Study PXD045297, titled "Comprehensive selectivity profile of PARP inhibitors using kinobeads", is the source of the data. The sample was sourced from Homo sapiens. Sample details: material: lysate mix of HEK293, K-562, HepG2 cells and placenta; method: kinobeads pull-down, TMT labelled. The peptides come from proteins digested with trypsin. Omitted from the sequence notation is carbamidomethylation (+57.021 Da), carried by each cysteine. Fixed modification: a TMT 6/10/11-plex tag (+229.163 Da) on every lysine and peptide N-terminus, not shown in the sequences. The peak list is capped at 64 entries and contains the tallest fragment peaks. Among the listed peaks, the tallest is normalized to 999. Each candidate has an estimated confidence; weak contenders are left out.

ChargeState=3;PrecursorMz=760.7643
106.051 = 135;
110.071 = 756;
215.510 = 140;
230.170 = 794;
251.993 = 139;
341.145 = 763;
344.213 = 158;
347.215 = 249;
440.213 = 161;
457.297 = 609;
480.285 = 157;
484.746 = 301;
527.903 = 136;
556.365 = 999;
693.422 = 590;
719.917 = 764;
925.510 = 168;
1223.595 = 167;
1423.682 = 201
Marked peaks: 106.051 -> y1 +S, 344.213 -> b1 +N, 457.297 -> b2 +I, 556.365 -> b3 +V, 693.422 -> b4 +H, 347.215 -> b4 2+, 484.746 -> b6 2+ +CD, 719.917 -> b8 2+ +LK, 341.145 -> internal PEN, 440.213 -> internal PENV, 110.071 -> imm. H, 230.170 -> tag ion
Best candidate: NIVHCDLKPENVLLAS
How sure: strong
Could also be: none found
Modifications: only the fixed ones
Chemical formula: C95[13C]8H172N24[15N]2O29S
Precursor error: -0.1 ppm
Explained intensity: 85%
Bond coverage: 7 of 15
Measured neutral mass: 2279.271 Da
Peptide ends: one end was not made by the enzyme